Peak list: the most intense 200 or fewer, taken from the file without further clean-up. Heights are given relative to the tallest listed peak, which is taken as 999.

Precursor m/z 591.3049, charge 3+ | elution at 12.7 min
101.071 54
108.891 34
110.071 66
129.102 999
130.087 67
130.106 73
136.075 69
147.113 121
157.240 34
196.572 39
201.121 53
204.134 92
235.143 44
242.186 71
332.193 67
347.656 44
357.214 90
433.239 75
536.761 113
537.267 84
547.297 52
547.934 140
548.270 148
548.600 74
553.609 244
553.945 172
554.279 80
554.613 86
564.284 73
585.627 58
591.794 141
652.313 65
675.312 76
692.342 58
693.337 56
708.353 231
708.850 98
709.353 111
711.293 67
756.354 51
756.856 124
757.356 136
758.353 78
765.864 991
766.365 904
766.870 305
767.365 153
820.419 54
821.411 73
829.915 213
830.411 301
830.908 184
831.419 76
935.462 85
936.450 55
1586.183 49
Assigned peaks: 101.071: immonium Q; 110.071: immonium H; 129.102: y1-H2O+; 130.087: y1-NH3+; 130.106: y1-H2O+ isotope; 147.113: y1+; 204.134: y2+; 242.186: b2+; 332.193: y3+; 357.214: b3+; 433.239: y4+; 536.761: y9++; 537.267: y9++ isotope; 553.609: y14+++; 553.945: y14+++ isotope; 554.279: y14+++ 2nd isotope; 554.613: y14+++ 3rd isotope; 564.284: y5+; 585.627: precursor-NH3+++; 675.312: y6-NH3+; 692.342: y6+; 708.353: y12++; 708.850: y12++ isotope; 709.353: y12++ 2nd isotope; 756.856: y13-H2O++; 757.356: y13-NH3++; 765.864: y13++; 766.365: y13++ isotope; 766.870: y13++ 2nd isotope; 767.365: y13++ 3rd isotope; 821.411: y14-NH3++; 829.915: y14++; 830.411: y14++ isotope; 830.908: y14++ 2nd isotope; 935.462: y8+
Match: IKDLTEHDKQMTQGK (99%)
Calculated monoisotopic mass: 1770.8934 Da
Precursor error: -0.3 ppm
Intensity explained: 83%
Source protein: Pole-localizer protein TmaR (tmaR, Q9KLK2)
Residues: 90-104

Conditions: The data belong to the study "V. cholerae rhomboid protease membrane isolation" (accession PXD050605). In terms of species, the sample is from Vibrio cholerae O1 biovar El Tor str. N16961. Sample details: strain: N16961; material: membrane fraction; fraction: gel band 10. Cleavage enzyme: trypsin. The peptides were measured on Orbitrap Fusion Lumos.